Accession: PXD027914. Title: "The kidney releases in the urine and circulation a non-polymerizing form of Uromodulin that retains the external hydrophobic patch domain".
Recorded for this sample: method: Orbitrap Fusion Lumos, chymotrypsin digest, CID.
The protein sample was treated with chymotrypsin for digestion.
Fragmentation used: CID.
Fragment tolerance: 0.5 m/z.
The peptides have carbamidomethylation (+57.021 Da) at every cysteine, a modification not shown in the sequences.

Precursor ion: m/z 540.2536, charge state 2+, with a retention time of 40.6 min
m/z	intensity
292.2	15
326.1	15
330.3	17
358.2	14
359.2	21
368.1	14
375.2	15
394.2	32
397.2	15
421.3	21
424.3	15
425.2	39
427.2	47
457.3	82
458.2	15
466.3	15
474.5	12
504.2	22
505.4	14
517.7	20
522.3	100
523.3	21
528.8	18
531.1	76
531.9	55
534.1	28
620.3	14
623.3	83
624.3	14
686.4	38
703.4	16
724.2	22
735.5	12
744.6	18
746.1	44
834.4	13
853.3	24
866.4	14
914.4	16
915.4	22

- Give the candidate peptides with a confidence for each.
  VEEVTQNNF [99%]

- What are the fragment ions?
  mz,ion
330.3,a3
358.2,b3
394.2,y3
457.3,b4
458.2,b4 13C
522.3,y4
523.3,y4 13C
531.1,parent-H2O²⁺
623.3,y5
624.3,y5 13C
686.4,b6
914.4,b8

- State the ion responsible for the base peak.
  m/z 522.3 is identified as y4, representing the last 4 residues (QNNF), charge 1+.

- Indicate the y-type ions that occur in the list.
  y3, y4 and y5.

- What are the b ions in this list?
  b3, b4, b6 and b8.